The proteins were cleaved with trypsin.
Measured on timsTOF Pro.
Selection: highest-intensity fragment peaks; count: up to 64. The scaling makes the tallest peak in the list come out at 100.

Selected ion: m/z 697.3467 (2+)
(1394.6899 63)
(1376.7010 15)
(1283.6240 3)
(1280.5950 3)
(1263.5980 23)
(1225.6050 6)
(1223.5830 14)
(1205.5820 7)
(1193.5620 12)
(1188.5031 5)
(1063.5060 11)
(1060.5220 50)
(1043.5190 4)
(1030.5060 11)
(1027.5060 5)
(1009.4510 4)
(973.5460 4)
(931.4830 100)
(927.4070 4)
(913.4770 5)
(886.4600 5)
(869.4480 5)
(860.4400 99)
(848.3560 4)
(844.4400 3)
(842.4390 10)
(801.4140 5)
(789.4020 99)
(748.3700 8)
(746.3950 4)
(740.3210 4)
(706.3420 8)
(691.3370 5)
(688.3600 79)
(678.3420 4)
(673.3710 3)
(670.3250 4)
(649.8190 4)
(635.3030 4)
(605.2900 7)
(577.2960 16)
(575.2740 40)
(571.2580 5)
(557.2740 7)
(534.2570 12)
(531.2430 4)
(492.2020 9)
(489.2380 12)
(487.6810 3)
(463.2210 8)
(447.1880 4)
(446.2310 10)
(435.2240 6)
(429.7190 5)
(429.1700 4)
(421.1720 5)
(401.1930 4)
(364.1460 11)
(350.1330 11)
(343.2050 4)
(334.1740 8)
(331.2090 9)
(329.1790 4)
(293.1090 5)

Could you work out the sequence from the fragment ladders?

Converting the precursor at m/z 697.3467 (2+) to neutral mass gives 1392.679 Da.

y series, reading in from the C-terminus, initial value water plus a proton (19.018):
y ion 331.2090: +312.1912 = perhaps R + R
y ion 446.2310: +115.0220 = D
y ion 575.2740: +129.0430 = E
y ion 688.3600: +113.0860 = L/I
y ion 789.4020: +101.0420 = T
y ion 860.4400: +71.0380 = A
y ion 931.4830: +71.0430 = A
y ion 1060.5220: +129.0390 = E
y ion 1223.5830: +163.0610 = Y
y ion 1280.5950: +57.0120 = G
Final y -> MH+: 113.09 = L/I

From a start of one proton (1.007), the b ions read from the N-terminal end:
b ion 334.1740: +333.1667 = a mass that would fit F + W
b ion 463.2210: +129.0470 = E
b ion 534.2570: +71.0360 = A
b ion 605.2900: +71.0330 = A
b ion 706.3420: +101.0520 = T
b ion 1063.5060: +357.1640 = an unread stretch
What is left from the last b ion to MH+ less water: 312.17 = an unread stretch

So far the sequence reads LGYEAATLED[312.1912], with masses in place of the unread parts. Mass does not tell L from I, so L stands for either.

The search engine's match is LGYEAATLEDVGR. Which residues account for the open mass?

The gap of 312.1912 is VGR, calculated 312.191.
The whole peptide comes to 1392.689 Da, against 1392.679 measured.

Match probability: 0.99
Assigned peaks:
mz,ion
331.2090,y3
334.1740,b3
350.1330,internal GYE
364.1460,internal YEA
421.1720,internal GYEA
435.2240,a4
446.2310,y4
463.2210,b4
534.2570,b5
557.2740,y5-H2O
575.2740,y5
577.2960,a6
605.2900,b6
678.3420,a7
688.3600,y6
706.3420,b7
789.4020,y7
801.4140,b8-H2O
842.4390,y8-H2O
860.4400,y8
913.4770,y9-H2O
931.4830,y9
1043.5190,y10-NH3
1060.5220,y10
1063.5060,b10
1205.5820,y11-H2O
1223.5830,y11
1263.5980,y12-NH3
1280.5950,y12